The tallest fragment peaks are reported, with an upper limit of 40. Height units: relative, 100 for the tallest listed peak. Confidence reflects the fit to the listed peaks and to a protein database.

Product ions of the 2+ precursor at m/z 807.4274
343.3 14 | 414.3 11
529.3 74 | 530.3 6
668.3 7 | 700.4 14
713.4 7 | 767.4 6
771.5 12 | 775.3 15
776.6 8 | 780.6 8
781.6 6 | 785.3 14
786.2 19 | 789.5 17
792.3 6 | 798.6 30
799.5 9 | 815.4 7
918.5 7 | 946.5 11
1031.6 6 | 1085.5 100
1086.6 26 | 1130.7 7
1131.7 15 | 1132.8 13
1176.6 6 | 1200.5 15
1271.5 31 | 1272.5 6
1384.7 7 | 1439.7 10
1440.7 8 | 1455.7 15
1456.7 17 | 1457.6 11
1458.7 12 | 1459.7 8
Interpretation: [TMT6plex]-LADGNVFTTGFSR
ID confidence: high, 99%
Mods: a TMT 6/10/11-plex tag on the N-terminus
Elemental formula: C69[13C]4H113N18[15N]O22
Monoisotopic mass: 1612.8412 Da
Matched intensity: 64%
Bond coverage: 7 of 12
Protein: Coronin-1C (Coro1c, Q9WUM4)
Residues: 227-239
Protein's organism: Mus musculus
Observed mass: 1612.840 Da
Specificity: one end was not made by the enzyme
Residues whose order the peaks leave open: G4-N5, T8-S12
Explained peaks: b1 = 343.3, b2 = 414.3, b3 = 529.3, b3+i = 530.3, y6 = 668.3, b5 = 700.4, a6 = 771.5, prec-H2O^2 = 798.6, y7 = 815.4, a7 = 918.5, b7 = 946.5, y10 = 1085.5, y10+i = 1086.6, b9-H2O = 1130.7, y11 = 1200.5, y12 = 1271.5, y12+i = 1272.5, b12 = 1439.7, b12+i = 1440.7

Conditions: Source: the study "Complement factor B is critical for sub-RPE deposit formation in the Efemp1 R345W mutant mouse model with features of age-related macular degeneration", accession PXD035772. Biological source: Mus musculus. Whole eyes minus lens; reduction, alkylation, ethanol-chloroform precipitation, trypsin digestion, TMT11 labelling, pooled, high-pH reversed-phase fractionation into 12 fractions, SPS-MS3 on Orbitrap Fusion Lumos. Enzymatic digestion was performed using trypsin. These are CID spectra acquired on Orbitrap Fusion Lumos. MS2 resolution: low (0.5 m/z tolerance).